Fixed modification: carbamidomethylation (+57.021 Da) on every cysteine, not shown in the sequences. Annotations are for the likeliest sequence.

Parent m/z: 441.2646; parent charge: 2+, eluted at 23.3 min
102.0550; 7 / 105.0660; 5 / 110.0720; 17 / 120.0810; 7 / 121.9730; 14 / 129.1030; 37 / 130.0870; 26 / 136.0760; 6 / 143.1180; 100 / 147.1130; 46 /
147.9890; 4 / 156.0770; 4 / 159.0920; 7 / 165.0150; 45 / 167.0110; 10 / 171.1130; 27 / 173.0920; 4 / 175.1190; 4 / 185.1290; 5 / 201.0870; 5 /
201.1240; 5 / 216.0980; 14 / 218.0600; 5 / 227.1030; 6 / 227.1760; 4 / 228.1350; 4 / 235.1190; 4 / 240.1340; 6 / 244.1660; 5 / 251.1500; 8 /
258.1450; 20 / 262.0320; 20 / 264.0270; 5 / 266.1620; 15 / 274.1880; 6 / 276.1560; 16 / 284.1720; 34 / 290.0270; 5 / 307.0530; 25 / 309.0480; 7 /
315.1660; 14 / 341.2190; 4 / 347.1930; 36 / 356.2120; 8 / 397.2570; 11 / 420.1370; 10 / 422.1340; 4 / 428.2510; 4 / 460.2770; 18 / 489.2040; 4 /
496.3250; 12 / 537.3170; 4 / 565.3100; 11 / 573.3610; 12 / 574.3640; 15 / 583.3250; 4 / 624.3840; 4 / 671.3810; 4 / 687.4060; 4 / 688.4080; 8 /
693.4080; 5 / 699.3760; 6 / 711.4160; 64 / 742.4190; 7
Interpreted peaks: 110.0720 -> Imm-H | 129.1030 -> y1-H2O | 130.0870 -> y1-NH3 | 143.1180 -> a2 | 147.1130 -> y1 | 171.1130 -> b2 | 216.0980 -> int(SQ) | 228.1350 -> int(QV) | 240.1340 -> b3-H2O | 251.1500 -> int(IH) | 258.1450 -> b3 | 266.1620 -> y2-H2O | 284.1720 -> y2 | 315.1660 -> int(VSQ) | 341.2190 -> int(QVI) | 356.2120 -> y6^2 | 397.2570 -> y3 | 428.2510 -> int(SQVI) | 496.3250 -> y4 | 624.3840 -> y5 | 693.4080 -> y6-H2O | 711.4160 -> y6
Candidates, best first:
1. AVSQVIHK	99%
Modifications: none | Precursor mass error: +1.8 ppm | Backbone bonds with an ion: 6 of 7 | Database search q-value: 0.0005 | Specificity: one end was not made by the enzyme

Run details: Proteolysis was carried out with trypsin. Tandem mass spectra were obtained on Q Exactive HF-X.